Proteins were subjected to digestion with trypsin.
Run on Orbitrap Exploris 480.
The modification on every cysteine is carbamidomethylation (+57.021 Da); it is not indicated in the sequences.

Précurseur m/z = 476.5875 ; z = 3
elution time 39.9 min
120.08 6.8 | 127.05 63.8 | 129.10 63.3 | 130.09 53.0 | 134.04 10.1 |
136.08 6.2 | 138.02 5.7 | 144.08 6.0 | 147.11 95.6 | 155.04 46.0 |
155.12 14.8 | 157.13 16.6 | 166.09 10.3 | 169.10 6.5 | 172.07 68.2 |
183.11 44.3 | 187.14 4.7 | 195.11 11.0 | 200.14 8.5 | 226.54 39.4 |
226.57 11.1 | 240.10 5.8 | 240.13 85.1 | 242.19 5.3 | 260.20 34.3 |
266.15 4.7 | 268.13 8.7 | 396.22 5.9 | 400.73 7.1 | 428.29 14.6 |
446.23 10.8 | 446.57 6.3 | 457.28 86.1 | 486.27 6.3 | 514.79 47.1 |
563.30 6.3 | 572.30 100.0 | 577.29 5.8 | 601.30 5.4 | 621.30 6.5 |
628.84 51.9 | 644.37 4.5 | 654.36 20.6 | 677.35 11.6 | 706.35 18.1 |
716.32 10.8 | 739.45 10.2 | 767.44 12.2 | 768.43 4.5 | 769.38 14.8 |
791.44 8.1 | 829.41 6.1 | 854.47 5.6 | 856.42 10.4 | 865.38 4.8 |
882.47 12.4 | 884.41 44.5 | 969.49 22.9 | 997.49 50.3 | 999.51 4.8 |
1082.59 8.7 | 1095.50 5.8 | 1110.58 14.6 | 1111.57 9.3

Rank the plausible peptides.
1) GNIDDLRESPALK (secure)

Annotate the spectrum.
129.10: y1-18 | 130.09: y1-17 | 144.08: a2 | 147.11: y1 | 155.04: b2-17 | 169.10: int(PA) | 172.07: b2 | 242.19: y2-18 | 260.20: y2 | 268.13: b3-17 | 400.73: y7(2+) | 428.29: y4 | 457.28: y8(2+) | 486.27: int(LRES) | 514.79: y9(2+) | 563.30: y10-18(2+) | 572.30: y10(2+) | 628.84: y11(2+) | 677.35: y12-17(2+)

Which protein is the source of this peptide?
Nucleotide sugar dehydrogenase (Ferpe_0090, H9U9Q9), residues 336 to 348.

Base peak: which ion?
Peak at m/z 572.30, assigned y10(2+): the last 10 residues (DDLRESPALK), charge 2+.

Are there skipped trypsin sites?
Yes, 1; the enzyme did not cut after R7.

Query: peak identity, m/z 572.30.
At m/z 572.30 the ion is y10(2+), which denotes the last 10 residues (DDLRESPALK), charge 2+.